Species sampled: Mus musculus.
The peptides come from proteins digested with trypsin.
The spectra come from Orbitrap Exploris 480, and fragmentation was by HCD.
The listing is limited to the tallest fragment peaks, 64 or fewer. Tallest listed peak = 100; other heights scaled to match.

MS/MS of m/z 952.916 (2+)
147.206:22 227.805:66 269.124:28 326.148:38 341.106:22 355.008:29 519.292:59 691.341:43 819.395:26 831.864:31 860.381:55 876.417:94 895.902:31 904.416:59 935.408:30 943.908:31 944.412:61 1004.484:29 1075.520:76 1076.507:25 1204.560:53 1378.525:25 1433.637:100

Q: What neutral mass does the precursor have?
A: First m/z − 1.00728, then × 2: 1903.817 Da.

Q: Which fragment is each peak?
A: y4+ 519.292 | y6+ 691.341 | y7+ 819.395 | y8+ 876.417 | y9+ 1004.484 | y10+ 1075.520 | y11+ 1204.560 | y14+ 1433.637 | y16++ 831.864 | y17++ 860.381 | y18++ 895.902 | b5-H2O+ 326.148 | precursor-H2O++ 943.908 | precursor-NH3++ 944.412

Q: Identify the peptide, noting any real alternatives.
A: GGAGTQGGDEAQGQGDDRTK
Estimated probability: 0.99

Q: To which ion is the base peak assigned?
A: The ion y14+ accounts for m/z 1433.637: the last 14 residues (GGDEAQGQGDDRTK), charge 1+.